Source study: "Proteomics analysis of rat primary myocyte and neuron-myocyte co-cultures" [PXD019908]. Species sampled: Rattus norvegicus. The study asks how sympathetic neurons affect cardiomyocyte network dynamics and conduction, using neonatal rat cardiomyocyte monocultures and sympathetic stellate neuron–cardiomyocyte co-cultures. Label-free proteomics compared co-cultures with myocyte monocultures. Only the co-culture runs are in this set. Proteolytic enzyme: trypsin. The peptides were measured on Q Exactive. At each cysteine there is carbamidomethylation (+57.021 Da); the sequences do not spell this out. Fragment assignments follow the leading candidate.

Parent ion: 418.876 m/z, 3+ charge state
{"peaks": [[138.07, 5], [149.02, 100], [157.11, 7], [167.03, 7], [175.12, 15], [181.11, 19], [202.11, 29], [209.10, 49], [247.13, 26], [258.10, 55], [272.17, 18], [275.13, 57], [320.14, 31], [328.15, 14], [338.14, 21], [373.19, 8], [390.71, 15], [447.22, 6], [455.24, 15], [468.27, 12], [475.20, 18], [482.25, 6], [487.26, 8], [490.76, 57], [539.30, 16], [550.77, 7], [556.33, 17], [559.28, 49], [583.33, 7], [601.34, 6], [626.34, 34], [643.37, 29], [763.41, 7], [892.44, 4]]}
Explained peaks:
138.07 b2^2
157.11 y1-18
175.12 y1
181.11 internal HA-28
209.10 internal HA
247.13 a2
272.17 y2
275.13 b2
320.14 internal HAE-18
328.15 b3-18
338.14 internal HAE
373.19 y10^3
390.71 y7^2
455.24 y8^2
468.27 y4-17
475.20 b4
482.25 y9-17^2
490.76 y9^2
539.30 y5-17
550.77 y10-17^2
556.33 y5
559.28 y10^2
626.34 y6-17
643.37 y6
763.41 y7-17
892.44 y8-17
Proposed sequence: HHAEHSAGRPR
Probability correct: 99%
Could also be: n/a
Modified residues: none
Elemental formula: C51H79N23O15
Intensity explained: 72%
Cleavages seen: 8 of 10
Protein match: Fibronectin (Fn1, P04937)
Position in protein: 1482-1492
Protein's organism: Rattus norvegicus